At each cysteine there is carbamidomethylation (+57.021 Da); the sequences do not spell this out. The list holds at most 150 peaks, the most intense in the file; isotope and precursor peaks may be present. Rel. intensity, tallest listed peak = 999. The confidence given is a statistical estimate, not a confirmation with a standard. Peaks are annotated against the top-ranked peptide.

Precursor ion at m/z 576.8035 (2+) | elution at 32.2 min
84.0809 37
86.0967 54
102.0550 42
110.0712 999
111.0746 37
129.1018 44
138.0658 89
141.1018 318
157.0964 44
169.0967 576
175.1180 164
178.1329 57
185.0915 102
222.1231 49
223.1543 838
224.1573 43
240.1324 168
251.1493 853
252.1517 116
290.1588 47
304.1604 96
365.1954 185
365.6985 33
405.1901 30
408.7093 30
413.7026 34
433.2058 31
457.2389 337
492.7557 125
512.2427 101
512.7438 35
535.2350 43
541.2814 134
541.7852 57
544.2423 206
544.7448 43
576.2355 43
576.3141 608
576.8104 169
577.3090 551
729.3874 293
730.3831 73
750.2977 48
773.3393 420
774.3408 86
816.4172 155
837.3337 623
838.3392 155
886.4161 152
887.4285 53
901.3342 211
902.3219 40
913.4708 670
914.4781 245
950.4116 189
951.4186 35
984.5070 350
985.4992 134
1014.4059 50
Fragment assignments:
84.0809 Imm-K-NH3
102.0550 Imm-E
141.1018 a2
157.0964 int. PS-CO
169.0967 b2
175.1180 y1
185.0915 int. PS
222.1231 b3-H2O
240.1324 b3
304.1604 y2
365.1954 y6²⁺
365.6985 y6²⁺ 13C
408.7093 y7²⁺
433.2058 y3
457.2389 y8²⁺
492.7557 y9²⁺
541.2814 y10²⁺
541.7852 y10²⁺ 13C
729.3874 y6
816.4172 y7
913.4708 y8
914.4781 y8 13C
984.5070 y9
What it could be:
- APAPSPAKEER | firm
Theoretical neutral mass: 1151.5935 Da
Mass error: -0.9 ppm
Bond coverage: 8 of 10
Precursor neutral mass: 1151.592 Da
Residues the ladder does not order: P6-K8

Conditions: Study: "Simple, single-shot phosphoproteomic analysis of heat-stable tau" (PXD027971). The study's record names Macaca mulatta and Rattus norvegicus. Experimental condition: material: dorsolateral prefrontal cortex; time: 15.5 years of age; age group: young; extract: heat-stable fraction, total lysate (unenriched). Proteins were proteolysed with trypsin. Source instrument: Q Exactive.